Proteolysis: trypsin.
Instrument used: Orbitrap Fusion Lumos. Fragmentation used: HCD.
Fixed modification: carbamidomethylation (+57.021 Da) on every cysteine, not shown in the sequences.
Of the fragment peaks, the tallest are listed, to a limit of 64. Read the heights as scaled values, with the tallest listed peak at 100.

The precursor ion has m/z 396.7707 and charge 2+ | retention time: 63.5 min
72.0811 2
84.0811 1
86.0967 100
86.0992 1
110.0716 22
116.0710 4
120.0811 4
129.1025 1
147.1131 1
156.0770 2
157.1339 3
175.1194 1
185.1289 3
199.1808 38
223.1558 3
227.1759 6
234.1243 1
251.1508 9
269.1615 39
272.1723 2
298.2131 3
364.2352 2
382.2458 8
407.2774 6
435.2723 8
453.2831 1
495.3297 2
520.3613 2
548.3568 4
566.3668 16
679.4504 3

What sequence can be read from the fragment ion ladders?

Neutral mass 791.527 Da (precursor m/z 396.7707, 2+).

The y series is read from the C-terminus and starts from water plus a proton (19.018):
y2 269.1615: +250.1437 = a gap that may be H + L/I (this step gives no order)
y3 382.2458: +113.0843 = L/I
y4 495.3297: +113.0839 = L/I
y5 566.3668: +71.0371 = A
y6 679.4504: +113.0836 = L/I
Going from the last y ion to the whole peptide (MH+): 113.08 = L/I

In the b series, reading runs from the N-terminus and begins at a proton (1.007):
b2 227.1759: +226.1686 = maybe L/I + L/I
b3 298.2131: +71.0372 = A

Combined: LLALL[gap 250.1437]. These steps give only the mass of each gap. Each L may be isoleucine.

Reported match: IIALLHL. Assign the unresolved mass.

250.1437: HL, 250.143 by calculation
Peptide mass: 791.527 Da (calculated).

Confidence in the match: 0.99
Peak identities: 86.0967 = immonium L/I, 110.0716 = immonium H, 157.1339 = IA-CO internal, 185.1289 = IA internal, 199.1808 = a2+, 227.1759 = b2+, 251.1508 = y2-H2O+, 269.1615 = y2+, 298.2131 = b3+, 364.2352 = y3-H2O+, 382.2458 = y3+, 435.2723 = ALLH internal, 495.3297 = y4+, 566.3668 = y5+, 679.4504 = y6+